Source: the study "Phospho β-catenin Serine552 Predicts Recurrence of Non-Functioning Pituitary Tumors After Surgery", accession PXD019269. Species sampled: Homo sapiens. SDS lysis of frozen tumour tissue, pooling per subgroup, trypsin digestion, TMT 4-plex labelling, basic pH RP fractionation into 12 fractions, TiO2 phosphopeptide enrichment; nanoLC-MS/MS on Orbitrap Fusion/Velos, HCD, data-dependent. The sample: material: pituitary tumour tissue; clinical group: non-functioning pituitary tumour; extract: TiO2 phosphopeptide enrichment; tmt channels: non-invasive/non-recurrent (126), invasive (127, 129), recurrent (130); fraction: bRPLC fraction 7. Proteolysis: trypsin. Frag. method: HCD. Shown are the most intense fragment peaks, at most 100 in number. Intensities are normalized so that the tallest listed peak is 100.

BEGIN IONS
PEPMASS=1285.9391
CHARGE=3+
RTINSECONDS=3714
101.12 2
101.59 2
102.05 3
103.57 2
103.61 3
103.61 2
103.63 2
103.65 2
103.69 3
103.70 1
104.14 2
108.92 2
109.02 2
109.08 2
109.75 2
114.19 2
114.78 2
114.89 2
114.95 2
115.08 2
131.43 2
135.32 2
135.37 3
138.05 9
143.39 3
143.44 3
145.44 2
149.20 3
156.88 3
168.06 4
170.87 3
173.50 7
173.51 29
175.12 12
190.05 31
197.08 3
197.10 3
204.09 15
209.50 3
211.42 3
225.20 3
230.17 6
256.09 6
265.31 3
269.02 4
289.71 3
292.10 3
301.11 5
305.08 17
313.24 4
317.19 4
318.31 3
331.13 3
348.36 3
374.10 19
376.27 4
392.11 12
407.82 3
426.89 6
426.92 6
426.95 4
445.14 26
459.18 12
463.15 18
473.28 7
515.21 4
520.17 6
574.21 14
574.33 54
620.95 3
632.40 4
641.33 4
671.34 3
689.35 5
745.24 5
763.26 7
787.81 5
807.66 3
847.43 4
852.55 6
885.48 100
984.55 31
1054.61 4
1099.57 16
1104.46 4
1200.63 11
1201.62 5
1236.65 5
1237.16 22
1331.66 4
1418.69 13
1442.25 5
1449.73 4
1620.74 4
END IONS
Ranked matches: {"(+42.01)-M(+15.99)DSAGQDINLNS(+79.97)PNK(+229.16)GLLSDSMTDVPVDTGVAAR": "confident"}
Monoisotopic mass: 3854.7907 Da
Error: +1.2 ppm
Protein match: Tumor protein D54 (TPD52L2, O43399)
Species: Homo sapiens
Neutral mass: 3854.795 Da
Stretches of unproven order: Q6-D7, I8-S12, P13-L18, S19-D20, P26-V27, G30-V31
What each peak is: {"885.48": "y9", "574.33": "y6", "984.55": "y10", "190.05": "b1", "445.14": "b4-H2O", "374.10": "b3-H2O", "463.15": "b4", "305.08": "b2", "1099.57": "y11", "1418.69": "y14", "392.11": "b3", "175.12": "y1", "1200.63": "y12", "473.28": "y5", "763.26": "b7", "520.17": "b5", "852.55": "int. PNK(+229.16)GLL", "230.17": "cleaved tag", "1236.65": "y22 2+", "745.24": "b7-H2O", "689.35": "y7", "301.11": "int. GQD", "317.19": "y3", "1331.66": "y13", "1620.74": "y16", "671.34": "y7-H2O", "331.13": "int. DSAG"}